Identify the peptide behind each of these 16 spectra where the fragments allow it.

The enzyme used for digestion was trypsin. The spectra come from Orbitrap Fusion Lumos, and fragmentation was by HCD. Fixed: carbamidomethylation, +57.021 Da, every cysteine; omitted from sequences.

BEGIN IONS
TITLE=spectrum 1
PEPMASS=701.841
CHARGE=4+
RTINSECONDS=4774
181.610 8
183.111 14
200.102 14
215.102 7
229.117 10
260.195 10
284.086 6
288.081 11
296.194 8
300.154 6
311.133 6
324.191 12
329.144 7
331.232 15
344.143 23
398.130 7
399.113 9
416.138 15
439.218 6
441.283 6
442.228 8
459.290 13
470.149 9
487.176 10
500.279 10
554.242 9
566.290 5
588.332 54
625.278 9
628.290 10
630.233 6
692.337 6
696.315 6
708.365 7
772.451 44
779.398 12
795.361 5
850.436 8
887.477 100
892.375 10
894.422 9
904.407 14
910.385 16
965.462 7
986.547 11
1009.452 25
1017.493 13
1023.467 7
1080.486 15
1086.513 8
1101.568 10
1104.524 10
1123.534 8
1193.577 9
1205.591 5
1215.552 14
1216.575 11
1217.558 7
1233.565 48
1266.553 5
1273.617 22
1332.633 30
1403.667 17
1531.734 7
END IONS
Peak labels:
183.111  a2
200.102  int(AQ)
215.102  int(DV)
229.117  int(ID)
260.195  y2
288.081  int(GDD)
296.194  a3
300.154  int(EVA)
311.133  int(EQA-H2O)
324.191  b3
329.144  int(EQA)
331.232  y3
344.143  int(IDD)
416.138  int(QGDD)
439.218  b4
442.228  int(AIEQ)
459.290  y4
554.242  b5
588.332  y5
625.278  b6
692.337  y13-H2O++
696.315  b7
772.451  y7
887.477  y8
894.422  y17++
904.407  b9
986.547  y9
1017.493  b10
1086.513  b11-H2O
1101.568  y10
1104.524  b11
1215.552  b12-H2O
1233.565  b12
1273.617  y12
1332.633  b13
1403.667  b14
1531.734  b15
Candidates, best first:
1. (-17.03)-QVIDDAAAHLSEVAQGDDVDAIEQAIK (confident, 99%)
PTMs: cyclisation to pyroglutamate on the N-terminus | Elemental formula: C119H190N32O46 | Calculated monoisotopic mass: 2803.3512 Da

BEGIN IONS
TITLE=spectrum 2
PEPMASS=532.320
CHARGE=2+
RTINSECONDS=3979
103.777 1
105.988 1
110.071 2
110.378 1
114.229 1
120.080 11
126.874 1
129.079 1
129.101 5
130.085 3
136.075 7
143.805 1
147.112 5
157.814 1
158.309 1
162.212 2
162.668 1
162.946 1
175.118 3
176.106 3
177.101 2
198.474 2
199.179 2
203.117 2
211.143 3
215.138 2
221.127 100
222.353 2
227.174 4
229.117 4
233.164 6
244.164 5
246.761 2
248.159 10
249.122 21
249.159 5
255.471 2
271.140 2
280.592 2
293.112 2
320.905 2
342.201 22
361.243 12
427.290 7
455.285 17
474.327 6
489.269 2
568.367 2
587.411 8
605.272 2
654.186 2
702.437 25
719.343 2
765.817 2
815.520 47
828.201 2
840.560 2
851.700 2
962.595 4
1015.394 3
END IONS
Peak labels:
120.080  immonium F
129.101  y1-H2O
130.085  y1-NH3
147.112  y1
199.179  int(LI-CO)
215.138  int(IT)
221.127  a2
227.174  int(LI)
229.117  int(ID)
248.159  y2
249.122  b2
342.201  int(IDL)
361.243  y3
455.285  int(IDLI)
474.327  y4
489.269  int(FIDL)
587.411  y5
702.437  y6
815.520  y7
962.595  y8
Candidates, best first:
1. TFIDLIITK (confident, 99%)
PTMs: none | Elemental formula: C51H86N10O14 | Calculated monoisotopic mass: 1062.6325 Da

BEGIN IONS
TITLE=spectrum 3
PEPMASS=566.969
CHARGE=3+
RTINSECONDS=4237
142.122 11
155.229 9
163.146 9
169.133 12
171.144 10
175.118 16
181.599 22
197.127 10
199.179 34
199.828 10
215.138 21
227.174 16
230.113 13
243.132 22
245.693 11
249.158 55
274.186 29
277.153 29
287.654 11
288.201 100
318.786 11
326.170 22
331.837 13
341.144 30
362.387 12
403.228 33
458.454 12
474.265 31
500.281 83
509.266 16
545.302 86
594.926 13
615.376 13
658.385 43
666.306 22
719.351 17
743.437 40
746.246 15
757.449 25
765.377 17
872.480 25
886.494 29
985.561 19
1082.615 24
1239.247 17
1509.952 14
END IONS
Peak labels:
169.133  int(PV-CO)
175.118  y1
197.127  int(PV)
249.158  a2
277.153  b2
288.201  y2
326.170  int(PVE)
341.144  int(PDQ)
403.228  y3
474.265  y4
545.302  y5
658.385  y6
666.306  int(PDQPVE)
757.449  y7
886.494  y8
985.561  y9
1082.615  y10
Candidates, best first:
1. LYPDQPVEVLAADLR (confident, 99%)
PTMs: none | Elemental formula: C77H123N19O24 | Calculated monoisotopic mass: 1697.8988 Da

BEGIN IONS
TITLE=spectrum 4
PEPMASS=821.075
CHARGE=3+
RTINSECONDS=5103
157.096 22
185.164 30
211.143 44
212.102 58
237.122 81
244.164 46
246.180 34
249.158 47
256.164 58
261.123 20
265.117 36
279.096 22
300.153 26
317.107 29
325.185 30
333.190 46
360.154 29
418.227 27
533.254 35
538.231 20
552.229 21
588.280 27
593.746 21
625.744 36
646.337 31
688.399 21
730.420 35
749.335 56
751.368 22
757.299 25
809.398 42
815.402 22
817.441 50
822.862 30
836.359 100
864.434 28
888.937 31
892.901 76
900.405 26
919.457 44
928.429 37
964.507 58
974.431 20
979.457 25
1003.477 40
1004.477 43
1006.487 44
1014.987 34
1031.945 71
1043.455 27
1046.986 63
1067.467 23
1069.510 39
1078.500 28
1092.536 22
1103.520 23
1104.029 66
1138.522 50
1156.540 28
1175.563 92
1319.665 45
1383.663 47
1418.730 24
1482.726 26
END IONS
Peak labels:
157.096  b2
256.164  b3
317.107  int(SND)
333.190  y2
815.402  y12++
864.434  y6-CH4SO
888.937  y13++
928.429  y6
979.457  y7-CH4SO
1003.477  y15++
1014.987  y16-CH4SO++
1043.455  y7
1046.986  y16++
1092.536  y8-CH4SO
1103.520  y17++
1138.522  y8-H2O
1156.540  y8
1175.563  b11-NH3
1319.665  y10-CH4SO
1383.663  y10
1418.730  y11-CH4SO
1482.726  y11
Candidates, best first:
1. VGVLSNDFFVNLLDM(+15.99)RYEWK (confident, 99%)
PTMs: oxidation on M15 | Elemental formula: C114H169N27O32S | Calculated monoisotopic mass: 2460.2148 Da

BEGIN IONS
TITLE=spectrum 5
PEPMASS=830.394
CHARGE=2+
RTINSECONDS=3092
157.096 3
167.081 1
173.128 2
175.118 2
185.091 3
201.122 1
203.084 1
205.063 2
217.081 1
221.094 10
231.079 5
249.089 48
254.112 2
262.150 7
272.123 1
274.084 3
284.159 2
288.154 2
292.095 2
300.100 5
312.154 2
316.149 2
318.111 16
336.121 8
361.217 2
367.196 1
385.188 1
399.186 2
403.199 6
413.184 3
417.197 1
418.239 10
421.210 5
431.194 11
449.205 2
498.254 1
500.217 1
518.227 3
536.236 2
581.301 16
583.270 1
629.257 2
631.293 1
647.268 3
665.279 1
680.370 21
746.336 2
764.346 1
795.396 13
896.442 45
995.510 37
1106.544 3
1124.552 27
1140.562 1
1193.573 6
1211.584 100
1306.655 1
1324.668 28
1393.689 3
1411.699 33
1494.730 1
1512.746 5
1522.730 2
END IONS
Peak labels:
157.096  int(GV)
173.128  int(SI-CO)
175.118  y1
185.091  b2-CH4SO
201.122  int(SI)
217.081  int(SE)
221.094  a2
231.079  b2-H2O
249.089  b2
262.150  y2
272.123  b3-CH4SO
288.154  int(SIS)
316.149  int(SEV)
318.111  b3-H2O
336.121  b3
361.217  y3
417.197  int(SISE)
418.239  y4
421.210  a4
431.194  b4-H2O
449.205  b4
498.254  y9++
518.227  b5-H2O
536.236  b5
581.301  y5
647.268  b6-H2O
665.279  b6
680.370  y6
746.336  b7-H2O
764.346  b7
795.396  y7
896.442  y8
995.510  y9
1106.544  y10-H2O
1124.552  y10
1193.573  y11-H2O
1211.584  y11
1306.655  y12-H2O
1324.668  y12
1393.689  y13-H2O
1411.699  y13
1494.730  y14-H2O
1512.746  y14
Candidates, best first:
1. M(+15.99)TSISEVTDVYGVSR (confident, 99%)
PTMs: oxidation on M1 | Elemental formula: C69H114N18O27S | Calculated monoisotopic mass: 1658.7822 Da

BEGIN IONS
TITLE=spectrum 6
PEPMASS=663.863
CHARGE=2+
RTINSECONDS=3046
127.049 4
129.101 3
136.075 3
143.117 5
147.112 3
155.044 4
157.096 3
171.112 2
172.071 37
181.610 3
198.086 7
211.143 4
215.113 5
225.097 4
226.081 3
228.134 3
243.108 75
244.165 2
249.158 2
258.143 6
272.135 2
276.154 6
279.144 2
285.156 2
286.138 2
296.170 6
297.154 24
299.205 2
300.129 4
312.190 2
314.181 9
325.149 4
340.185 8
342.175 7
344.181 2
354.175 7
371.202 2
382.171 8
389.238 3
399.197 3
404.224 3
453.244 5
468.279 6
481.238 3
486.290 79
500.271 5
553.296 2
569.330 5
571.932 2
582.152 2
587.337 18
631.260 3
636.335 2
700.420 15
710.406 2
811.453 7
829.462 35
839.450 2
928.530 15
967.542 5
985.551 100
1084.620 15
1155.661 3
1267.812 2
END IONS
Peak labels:
129.101  y1-H2O
143.117  int(AV-CO)
147.112  y1
155.044  b2-NH3
157.096  int(VG)
171.112  int(AV)
172.071  b2
211.143  int(PL)
215.113  a3
225.097  b3-H2O
226.081  b3-NH3
228.134  int(AVG)
243.108  b3
258.143  y2-H2O
276.154  y2
285.156  int(NAV)
286.138  int(GVE)
312.190  int(LTP)
314.181  a4
325.149  b4-NH3
340.185  int(PLE)
342.175  b4
344.181  int(ELT)
371.202  a5
382.171  b5-NH3
389.238  y3
399.197  b5
468.279  y4-H2O
481.238  b6-NH3
486.290  y4
569.330  y5-H2O
587.337  y5
700.420  y6
811.453  y7-H2O
829.462  y7
928.530  y8
967.542  y9-H2O
985.551  y9
1084.620  y10
1155.661  y11
Candidates, best first:
1. GNAVGVELTPLEK (confident, 99%)
PTMs: none | Elemental formula: C58H99N15O20 | Calculated monoisotopic mass: 1325.7191 Da

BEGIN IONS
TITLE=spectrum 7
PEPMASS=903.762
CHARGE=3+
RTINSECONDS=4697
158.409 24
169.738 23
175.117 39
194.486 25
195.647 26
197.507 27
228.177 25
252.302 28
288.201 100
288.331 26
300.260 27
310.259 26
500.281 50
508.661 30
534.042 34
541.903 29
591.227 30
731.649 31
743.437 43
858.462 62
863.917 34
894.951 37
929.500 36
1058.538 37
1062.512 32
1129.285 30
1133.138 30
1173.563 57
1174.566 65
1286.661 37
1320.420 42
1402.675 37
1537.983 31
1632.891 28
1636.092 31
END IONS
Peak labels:
175.117  y1
288.201  y2
743.437  y6
858.462  y7
929.500  y8
1058.538  y9
1173.563  y10
1174.566  y10 M+1
1286.661  y11
Candidates, best first:
1. GNISPSAELFYEDLDEADNIEVIR (probable, 90%)
PTMs: none | Elemental formula: C118H181N29O44 | Calculated monoisotopic mass: 2708.2817 Da

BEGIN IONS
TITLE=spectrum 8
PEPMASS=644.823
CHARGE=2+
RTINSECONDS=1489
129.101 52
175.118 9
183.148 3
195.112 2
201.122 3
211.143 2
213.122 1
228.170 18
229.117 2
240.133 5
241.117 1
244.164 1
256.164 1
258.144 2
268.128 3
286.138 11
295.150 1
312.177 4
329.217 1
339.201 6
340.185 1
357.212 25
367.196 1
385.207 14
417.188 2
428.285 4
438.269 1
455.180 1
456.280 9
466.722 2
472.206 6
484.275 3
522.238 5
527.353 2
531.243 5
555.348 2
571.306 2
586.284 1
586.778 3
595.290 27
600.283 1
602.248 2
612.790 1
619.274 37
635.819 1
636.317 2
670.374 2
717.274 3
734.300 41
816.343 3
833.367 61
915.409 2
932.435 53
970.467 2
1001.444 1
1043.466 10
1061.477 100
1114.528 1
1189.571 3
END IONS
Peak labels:
175.118  y1
201.122  int(EV-CO)
211.143  b2-NH3
228.170  b2
229.117  int(EV)
240.133  int(KE-H2O)
258.144  int(KE)
295.150  y2-NH3
312.177  y2
329.217  a3
339.201  b3-H2O
340.185  b3-NH3
357.212  b3
417.188  y6++
428.285  a4
438.269  b4-H2O
455.180  y3-NH3
456.280  b4
466.722  y7++
472.206  y3
522.238  y8-H2O++
527.353  a5
531.243  y8++
555.348  b5
586.284  y9-H2O++
586.778  y9-NH3++
595.290  y9++
602.248  y4-NH3
619.274  y4
635.819  precursor-H2O++
636.317  precursor-NH3++
670.374  b6
717.274  y5-NH3
734.300  y5
816.343  y6-NH3
833.367  y6
915.409  y7-NH3
932.435  y7
1043.466  y8-H2O
1061.477  y8
1114.528  b9
1189.571  y9
Candidates, best first:
1. VKEVVDFCHR (confident, 99%)
PTMs: only the fixed ones | Elemental formula: C56H89N17O16S | Calculated monoisotopic mass: 1287.6394 Da

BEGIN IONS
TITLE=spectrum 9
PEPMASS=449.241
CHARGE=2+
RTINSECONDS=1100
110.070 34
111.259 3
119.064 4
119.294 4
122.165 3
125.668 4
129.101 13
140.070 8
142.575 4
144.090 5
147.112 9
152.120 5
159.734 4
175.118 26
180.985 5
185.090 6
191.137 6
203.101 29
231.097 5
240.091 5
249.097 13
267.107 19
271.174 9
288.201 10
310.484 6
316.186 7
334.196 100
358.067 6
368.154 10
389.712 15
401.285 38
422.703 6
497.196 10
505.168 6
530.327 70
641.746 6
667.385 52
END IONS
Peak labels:
110.070  immonium H
175.118  y1
203.101  a2
231.097  b2
249.097  int(EH-H2O)
267.107  int(EH)
271.174  y2-NH3
288.201  y2
334.196  y5++
368.154  b3
389.712  y6-H2O++
401.285  y3
497.196  b4
530.327  y4
667.385  y5
Candidates, best first:
1. TEHEILR (confident, 99%)
PTMs: none | Elemental formula: C38H64N12O13 | Calculated monoisotopic mass: 896.4716 Da

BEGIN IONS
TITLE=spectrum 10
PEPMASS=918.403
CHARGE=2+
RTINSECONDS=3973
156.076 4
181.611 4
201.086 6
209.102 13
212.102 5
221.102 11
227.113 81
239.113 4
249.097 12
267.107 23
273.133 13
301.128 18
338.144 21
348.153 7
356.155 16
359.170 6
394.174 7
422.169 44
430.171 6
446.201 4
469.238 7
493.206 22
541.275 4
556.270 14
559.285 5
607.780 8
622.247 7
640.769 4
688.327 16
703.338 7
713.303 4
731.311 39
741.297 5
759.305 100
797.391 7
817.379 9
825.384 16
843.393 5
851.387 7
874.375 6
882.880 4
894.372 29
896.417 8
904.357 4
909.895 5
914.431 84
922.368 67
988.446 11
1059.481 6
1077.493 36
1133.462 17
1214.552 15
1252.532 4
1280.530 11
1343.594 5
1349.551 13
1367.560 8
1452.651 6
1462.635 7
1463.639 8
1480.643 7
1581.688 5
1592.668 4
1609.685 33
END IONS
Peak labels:
201.086  int(AE)
209.102  y2-H2O
212.102  int(PN)
227.113  y2
239.113  int(EH-CO)
249.097  int(EH-H2O)
267.107  int(EH)
273.133  int(HY-CO)
301.128  int(HY)
338.144  y3-H2O
348.153  int(FAE)
356.155  y3
359.170  int(PNF)
394.174  a3
422.169  b3
430.171  int(EHY)
446.201  int(PNFS)
469.238  y4
493.206  b4
556.270  y5
559.285  int(PNFSL)
607.780  y10++
622.247  b5
640.769  b10++
688.327  int(PNFSLE)
703.338  y6
731.311  a6
741.297  b6-H2O
759.305  b6
817.379  y7
894.372  a7
896.417  y8-H2O
904.357  b7-H2O
914.431  y8
922.368  b7
1059.481  y9-H2O
1077.493  y9
1133.462  b9
1214.552  y10
1252.532  a10
1280.530  b10
1343.594  y11
1349.551  b11-H2O
1367.560  b11
1452.651  a12
1462.635  b12-H2O
1463.639  b12-H2O M+1
1480.643  b12
1581.688  a13
1592.668  b13-NH3
1609.685  b13
Candidates, best first:
1. (-17.03)-QYFAEHYPNFSLEHA (confident, 99%)
PTMs: cyclisation to pyroglutamate on the N-terminus | Elemental formula: C87H110N20O25 | Calculated monoisotopic mass: 1834.7951 Da

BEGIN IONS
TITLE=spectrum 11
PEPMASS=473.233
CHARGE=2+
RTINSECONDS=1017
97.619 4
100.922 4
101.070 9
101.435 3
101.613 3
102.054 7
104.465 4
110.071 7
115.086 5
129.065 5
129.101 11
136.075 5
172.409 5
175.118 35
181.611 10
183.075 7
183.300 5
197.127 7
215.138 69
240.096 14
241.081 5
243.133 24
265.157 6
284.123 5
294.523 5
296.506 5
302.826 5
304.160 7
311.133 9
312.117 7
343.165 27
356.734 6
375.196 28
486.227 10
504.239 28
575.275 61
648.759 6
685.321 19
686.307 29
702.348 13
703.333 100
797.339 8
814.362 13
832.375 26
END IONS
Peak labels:
101.070  immonium Q
102.054  immonium E
175.118  y1
215.138  a2
243.133  b2
304.160  y2
343.165  y6-H2O++
375.196  y3
486.227  y4-H2O
504.239  y4
575.275  y5
685.321  y6-H2O
686.307  y6-NH3
703.333  y6
814.362  y7-H2O
832.375  y7
Candidates, best first:
1. LEQAEAER (confident, 99%)
PTMs: none | Elemental formula: C38H64N12O16 | Calculated monoisotopic mass: 944.4563 Da

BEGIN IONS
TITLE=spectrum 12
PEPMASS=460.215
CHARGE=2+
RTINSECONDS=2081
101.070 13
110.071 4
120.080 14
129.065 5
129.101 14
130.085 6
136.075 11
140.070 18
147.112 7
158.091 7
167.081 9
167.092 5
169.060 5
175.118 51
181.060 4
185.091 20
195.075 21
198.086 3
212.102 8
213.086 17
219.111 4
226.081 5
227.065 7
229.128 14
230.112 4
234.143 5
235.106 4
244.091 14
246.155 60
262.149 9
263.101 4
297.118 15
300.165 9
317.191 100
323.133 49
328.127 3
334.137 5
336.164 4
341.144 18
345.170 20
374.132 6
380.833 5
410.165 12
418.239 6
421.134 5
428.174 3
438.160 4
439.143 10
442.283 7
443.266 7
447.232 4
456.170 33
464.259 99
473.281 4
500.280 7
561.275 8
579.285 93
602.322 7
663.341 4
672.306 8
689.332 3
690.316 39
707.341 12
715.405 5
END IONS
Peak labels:
101.070  immonium Q
120.080  immonium F
158.091  y1-NH3
175.118  y1
185.091  a2
195.075  b2-H2O
212.102  int(TQ-H2O)
213.086  b2
219.111  int(FA)
229.128  y2-NH3
230.112  int(TQ)
235.106  int(DF-CO)
244.091  int(QD)
246.155  y2
263.101  int(DF)
300.165  y3-NH3
317.191  y3
323.133  b3-H2O
334.137  int(DFA)
341.144  b3
345.170  y6-H2O++
428.174  a4
438.160  b4-H2O
439.143  b4-NH3
447.232  y4-NH3
456.170  b4
464.259  y4
561.275  y5-H2O
579.285  y5
689.332  y6-H2O
690.316  y6-NH3
707.341  y6
Candidates, best first:
1. (-17.03)-QTQDFAAR (confident, 99%)
PTMs: cyclisation to pyroglutamate on the N-terminus | Elemental formula: C39H58N12O14 | Calculated monoisotopic mass: 918.4195 Da

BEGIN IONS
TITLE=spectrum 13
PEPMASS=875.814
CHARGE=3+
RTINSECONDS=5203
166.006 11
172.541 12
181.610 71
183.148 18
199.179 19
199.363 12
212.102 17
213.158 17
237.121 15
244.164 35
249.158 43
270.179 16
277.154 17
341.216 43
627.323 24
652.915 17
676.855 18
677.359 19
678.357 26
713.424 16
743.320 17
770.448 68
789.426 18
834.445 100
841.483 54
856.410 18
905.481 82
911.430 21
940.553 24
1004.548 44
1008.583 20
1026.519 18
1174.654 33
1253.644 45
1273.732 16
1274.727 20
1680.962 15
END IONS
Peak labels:
270.179  int(VGL)
341.216  int(GLLG)
678.357  y6
713.424  y7-CH4SO
743.320  b9
770.448  y8-CH4SO
834.445  y8
841.483  y9-CH4SO
856.410  b10
905.481  y9
940.553  y10-CH4SO
1004.548  y10
1026.519  b12
1174.654  y12
1253.644  b15
1273.732  y13
1274.727  y13 M+1
Candidates, best first:
1. EGGNVSAGAIGLLGGVVGLVAGVSVM(+15.99)AVR (probable, 90%)
PTMs: oxidation on M26 | Elemental formula: C113H197N33O36S | Calculated monoisotopic mass: 2624.4320 Da

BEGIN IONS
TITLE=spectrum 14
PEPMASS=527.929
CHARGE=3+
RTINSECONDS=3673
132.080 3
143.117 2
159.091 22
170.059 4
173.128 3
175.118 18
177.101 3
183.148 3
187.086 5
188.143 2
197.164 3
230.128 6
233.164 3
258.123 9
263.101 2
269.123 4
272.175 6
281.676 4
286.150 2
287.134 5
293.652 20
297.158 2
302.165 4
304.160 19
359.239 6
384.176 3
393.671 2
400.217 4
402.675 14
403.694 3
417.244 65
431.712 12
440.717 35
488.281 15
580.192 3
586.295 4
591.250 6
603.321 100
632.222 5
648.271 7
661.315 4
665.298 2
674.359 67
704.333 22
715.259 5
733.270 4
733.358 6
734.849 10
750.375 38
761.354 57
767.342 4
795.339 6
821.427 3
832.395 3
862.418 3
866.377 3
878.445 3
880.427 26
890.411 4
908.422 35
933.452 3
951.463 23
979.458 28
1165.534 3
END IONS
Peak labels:
159.091  immonium W
175.118  y1
230.128  int(AW-CO)
233.164  a2
258.123  int(AW)
286.150  y2-H2O
287.134  y2-NH3
293.652  y4-NH3++
302.165  y4++
304.160  y2
400.217  y3-NH3
417.244  y3
586.295  y4-NH3
603.321  y4
661.315  y11++
674.359  y5
704.333  b6
733.358  a7
734.849  y12++
761.354  b7
821.427  y6
878.445  y7
880.427  a8
890.411  b8-H2O
908.422  b8
951.463  a9
979.458  b9
1165.534  b10
Candidates, best first:
1. LFRDGDGFAWIER (likely, 80%)
2. LFRDGDGFAWLER (unlikely, 15%)

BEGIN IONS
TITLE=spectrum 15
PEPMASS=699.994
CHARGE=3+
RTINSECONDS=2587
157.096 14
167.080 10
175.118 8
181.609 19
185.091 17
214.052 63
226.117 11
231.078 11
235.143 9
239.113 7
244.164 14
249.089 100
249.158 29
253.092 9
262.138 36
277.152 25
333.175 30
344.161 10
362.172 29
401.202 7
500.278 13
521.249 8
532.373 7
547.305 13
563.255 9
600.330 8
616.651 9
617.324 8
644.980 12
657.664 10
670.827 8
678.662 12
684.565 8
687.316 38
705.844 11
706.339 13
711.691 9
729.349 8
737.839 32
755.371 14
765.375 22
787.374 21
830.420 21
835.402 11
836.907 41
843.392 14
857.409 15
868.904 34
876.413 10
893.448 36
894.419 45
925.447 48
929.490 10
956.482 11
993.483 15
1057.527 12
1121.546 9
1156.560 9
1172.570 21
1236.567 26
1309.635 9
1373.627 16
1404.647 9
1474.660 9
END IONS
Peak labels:
185.091  b2-CH4SO
231.078  b2-H2O
239.113  int(TH)
249.089  b2
249.158  int(IY-CO)
253.092  int(HD)
262.138  y2
277.152  int(IY)
333.175  y3
344.161  b3-H2O
362.172  b3
401.202  int(TLAD)
547.305  y5
678.662  precursor-CH4SO+++
687.316  y12++
705.844  y13-CH4SO++
706.339  y13-CH4SO++ M+1
737.839  y13++
755.371  y14-CH4SO++
765.375  y7
787.374  y14++
830.420  y8-CH4SO
836.907  y15-CH4SO++
868.904  y15++
876.413  y8-H2O
893.448  y16-CH4SO++
894.419  y8
925.447  y16++
929.490  y9-CH4SO
993.483  y9
1121.546  y10
1172.570  y11-CH4SO
1236.567  y11
1309.635  y12-CH4SO
1373.627  y12
1404.647  b12
1474.660  y13
Candidates, best first:
1. TM(+15.99)IYVTHDQVEAM(+15.99)TLADK (confident, 99%)
PTMs: oxidation on M2 and oxidation on M13 | Elemental formula: C89H144N22O32S2 | Calculated monoisotopic mass: 2096.9758 Da

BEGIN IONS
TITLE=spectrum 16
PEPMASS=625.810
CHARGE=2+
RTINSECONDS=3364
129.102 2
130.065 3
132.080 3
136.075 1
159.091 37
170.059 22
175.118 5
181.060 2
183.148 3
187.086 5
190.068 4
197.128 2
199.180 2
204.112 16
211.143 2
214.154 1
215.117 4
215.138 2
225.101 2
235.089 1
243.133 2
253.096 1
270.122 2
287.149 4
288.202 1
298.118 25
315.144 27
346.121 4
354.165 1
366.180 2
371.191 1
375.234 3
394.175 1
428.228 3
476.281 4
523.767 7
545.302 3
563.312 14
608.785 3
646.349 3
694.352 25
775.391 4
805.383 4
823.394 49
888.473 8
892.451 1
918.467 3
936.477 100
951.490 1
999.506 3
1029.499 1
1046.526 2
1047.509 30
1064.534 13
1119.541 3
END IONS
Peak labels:
159.091  immonium W
175.118  y1
215.138  int(IE-CO)
243.133  int(IE)
287.149  a2
288.202  y2
298.118  b2-NH3
315.144  b2
371.191  int(QIE)
375.234  y3
428.228  b3
476.281  y4
523.767  y9-H2O++
545.302  y5-H2O
563.312  y5
694.352  y6
805.383  y7-H2O
823.394  y7
918.467  y8-H2O
936.477  y8
1046.526  y9-H2O
1047.509  y9-NH3
1064.534  y9
Candidates, best first:
1. WQIEMSTSLR (confident, 99%)
PTMs: none | Elemental formula: C54H87N15O17S | Calculated monoisotopic mass: 1249.6125 Da